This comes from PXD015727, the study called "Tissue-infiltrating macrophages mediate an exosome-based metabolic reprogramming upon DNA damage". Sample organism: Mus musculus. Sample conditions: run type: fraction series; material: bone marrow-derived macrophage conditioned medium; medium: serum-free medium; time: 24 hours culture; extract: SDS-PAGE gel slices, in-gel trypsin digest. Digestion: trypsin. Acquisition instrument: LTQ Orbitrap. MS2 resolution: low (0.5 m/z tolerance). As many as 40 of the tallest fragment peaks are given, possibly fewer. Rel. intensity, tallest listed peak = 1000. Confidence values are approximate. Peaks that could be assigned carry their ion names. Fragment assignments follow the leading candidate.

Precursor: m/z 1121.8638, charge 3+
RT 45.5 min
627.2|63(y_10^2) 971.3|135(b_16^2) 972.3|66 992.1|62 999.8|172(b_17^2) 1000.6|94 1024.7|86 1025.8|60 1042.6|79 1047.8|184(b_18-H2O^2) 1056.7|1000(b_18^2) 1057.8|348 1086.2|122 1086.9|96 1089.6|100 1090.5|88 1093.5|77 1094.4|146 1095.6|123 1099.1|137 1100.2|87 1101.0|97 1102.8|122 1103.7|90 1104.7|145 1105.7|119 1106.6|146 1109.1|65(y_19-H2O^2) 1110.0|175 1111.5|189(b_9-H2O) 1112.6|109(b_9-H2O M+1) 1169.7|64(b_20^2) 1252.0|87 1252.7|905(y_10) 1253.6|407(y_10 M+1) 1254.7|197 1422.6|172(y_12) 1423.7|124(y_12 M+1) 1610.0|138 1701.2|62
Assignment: VSDYEM[+15.9949]KLM[+15.9949]DLDVEQLGIPEQEYSC[+57.0215]VIK
How sure: 60%
Competing matches: something unlisted (40%)